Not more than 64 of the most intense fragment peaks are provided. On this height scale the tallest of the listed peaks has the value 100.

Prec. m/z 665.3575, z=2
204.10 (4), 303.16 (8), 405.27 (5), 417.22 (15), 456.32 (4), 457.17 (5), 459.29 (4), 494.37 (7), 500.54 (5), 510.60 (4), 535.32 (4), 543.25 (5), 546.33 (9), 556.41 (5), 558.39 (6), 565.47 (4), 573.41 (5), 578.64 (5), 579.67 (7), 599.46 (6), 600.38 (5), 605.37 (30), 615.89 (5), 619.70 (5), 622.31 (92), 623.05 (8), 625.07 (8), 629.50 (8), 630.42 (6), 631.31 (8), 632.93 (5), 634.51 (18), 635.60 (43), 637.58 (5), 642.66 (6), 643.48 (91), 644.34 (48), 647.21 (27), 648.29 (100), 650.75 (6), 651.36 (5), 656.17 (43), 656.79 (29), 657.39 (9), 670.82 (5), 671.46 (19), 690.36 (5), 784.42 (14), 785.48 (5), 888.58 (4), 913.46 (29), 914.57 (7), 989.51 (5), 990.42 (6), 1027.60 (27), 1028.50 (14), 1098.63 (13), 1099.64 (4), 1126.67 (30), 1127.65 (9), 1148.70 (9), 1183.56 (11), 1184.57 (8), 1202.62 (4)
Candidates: {"AIRTNDIENVGK": "near certain, 99%"}
Mods: none
Precursor mass error: -3.3 ppm
Explained intensity: 30%
Cleavages seen: 10 of 11
Source protein: Alanine--tRNA ligase (alaS, O34526)
Location: 69-80
Stretches of unproven order: A1-I2
Peaks accounted for:
204.10,y2
303.16,y3
417.22,y4
546.33,y5
888.58,y8
989.51,y9
573.41,y10(2+)
556.41,b5
671.46,b6
784.42,b7
913.46,b8
1027.60,b9
1126.67,b10
1183.56,b11
1098.63,a10
656.17,parent-H2O(2+)
785.48,b7 M+1
914.57,b8 M+1
1028.50,b9 M+1
1127.65,b10 M+1
1184.57,b11 M+1

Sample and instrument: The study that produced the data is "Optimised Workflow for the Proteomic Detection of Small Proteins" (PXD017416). In terms of species, the sample is from Bacillus subtilis subsp. subtilis str. 168. The sample: strain: 168 trp+; material: cells; extract: Lys-C digest; method: LTQ Orbitrap Elite, CID. The fragments were produced by CID. The fragment scans are low resolution (about ±0.5 m/z).